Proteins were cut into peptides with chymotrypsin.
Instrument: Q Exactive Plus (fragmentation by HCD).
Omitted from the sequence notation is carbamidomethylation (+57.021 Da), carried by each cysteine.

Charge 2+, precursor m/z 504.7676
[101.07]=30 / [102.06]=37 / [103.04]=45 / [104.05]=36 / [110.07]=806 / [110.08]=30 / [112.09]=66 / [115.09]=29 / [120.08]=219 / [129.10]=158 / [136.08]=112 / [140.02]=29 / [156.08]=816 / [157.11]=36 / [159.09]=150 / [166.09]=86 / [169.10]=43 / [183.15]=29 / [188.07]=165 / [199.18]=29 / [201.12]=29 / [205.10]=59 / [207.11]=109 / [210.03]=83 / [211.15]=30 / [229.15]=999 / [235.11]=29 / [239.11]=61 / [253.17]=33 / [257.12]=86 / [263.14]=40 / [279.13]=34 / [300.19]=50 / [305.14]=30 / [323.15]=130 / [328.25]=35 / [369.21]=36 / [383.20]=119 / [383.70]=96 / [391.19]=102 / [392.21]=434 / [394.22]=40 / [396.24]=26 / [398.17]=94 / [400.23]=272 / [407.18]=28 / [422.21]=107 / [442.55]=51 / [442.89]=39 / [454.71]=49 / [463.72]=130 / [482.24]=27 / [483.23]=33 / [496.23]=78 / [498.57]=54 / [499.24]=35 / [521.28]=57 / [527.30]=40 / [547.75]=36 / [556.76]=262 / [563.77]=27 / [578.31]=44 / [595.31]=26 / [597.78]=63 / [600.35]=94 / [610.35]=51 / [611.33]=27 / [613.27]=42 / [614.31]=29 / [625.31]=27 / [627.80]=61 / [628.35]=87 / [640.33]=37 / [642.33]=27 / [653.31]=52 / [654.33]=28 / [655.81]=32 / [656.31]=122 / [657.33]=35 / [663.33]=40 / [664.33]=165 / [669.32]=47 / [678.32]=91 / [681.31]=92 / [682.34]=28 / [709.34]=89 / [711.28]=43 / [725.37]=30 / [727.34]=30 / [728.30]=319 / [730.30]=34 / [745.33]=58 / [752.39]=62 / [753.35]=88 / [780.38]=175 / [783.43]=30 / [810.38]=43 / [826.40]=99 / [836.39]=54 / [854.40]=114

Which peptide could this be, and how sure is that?
GQHVVGMAPL
Match confidence: very strong, 99%

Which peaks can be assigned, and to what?
229.15: y2, 300.19: y3, 323.15: b3, 422.21: b4, 521.28: b5, 578.31: b6, 709.34: b7, 780.38: b8, 305.14: b3-H2O, 394.22: a4, 752.39: a8, 101.07: immonium Q, 104.05: immonium M, 110.07: immonium H

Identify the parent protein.
Elongation factor Ts, mitochondrial (TSFM, P43897), residues 257 to 266.

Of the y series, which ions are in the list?
y2 and y3.

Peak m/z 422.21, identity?
The ion observed at m/z 422.21 is b4. It represents the first 4 residues (GQHV), charge 1+.

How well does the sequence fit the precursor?
The calculated m/z comes out at 504.7684, for an error of -1.6 ppm.